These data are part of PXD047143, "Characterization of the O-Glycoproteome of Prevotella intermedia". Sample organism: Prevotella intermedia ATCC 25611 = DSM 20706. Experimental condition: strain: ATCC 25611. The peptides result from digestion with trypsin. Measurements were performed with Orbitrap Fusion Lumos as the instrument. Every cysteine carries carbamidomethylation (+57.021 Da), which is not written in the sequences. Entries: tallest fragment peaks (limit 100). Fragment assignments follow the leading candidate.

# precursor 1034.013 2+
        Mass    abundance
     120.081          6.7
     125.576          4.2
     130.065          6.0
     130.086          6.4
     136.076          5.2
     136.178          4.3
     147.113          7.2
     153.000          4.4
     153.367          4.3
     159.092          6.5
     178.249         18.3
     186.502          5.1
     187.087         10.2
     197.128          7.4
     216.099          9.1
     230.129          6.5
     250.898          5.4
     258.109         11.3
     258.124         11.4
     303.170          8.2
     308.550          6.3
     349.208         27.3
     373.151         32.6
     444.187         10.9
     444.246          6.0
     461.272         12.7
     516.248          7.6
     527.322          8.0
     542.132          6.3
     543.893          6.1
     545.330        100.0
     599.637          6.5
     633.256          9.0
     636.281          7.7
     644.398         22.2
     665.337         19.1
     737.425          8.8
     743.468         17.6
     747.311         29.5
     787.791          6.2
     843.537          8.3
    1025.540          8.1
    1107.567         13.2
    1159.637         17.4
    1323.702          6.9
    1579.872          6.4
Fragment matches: 147.113 -> y1 +K; 349.208 -> y3 +TT; 545.330 -> y5 +PV; 644.398 -> y6 +V; 743.468 -> y7 +V; 1159.637 -> y11; 258.124 -> b2 +AW; 373.151 -> b3 +D; 444.187 -> b4 +A; 130.086 -> y1-NH3; 527.322 -> y5-H2O; 230.129 -> a2; 197.128 -> VP internal; 258.109 -> DAA internal; 136.076 -> imm Y; 159.092 -> imm W
Candidates:
- AWDAAETYADMVVVPVTTK (almost certain, 99%)
PTMs: none
Intensity explained: 53%
Bonds covered: 9 of 18
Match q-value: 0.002
Peptide ends: one end was not made by the enzyme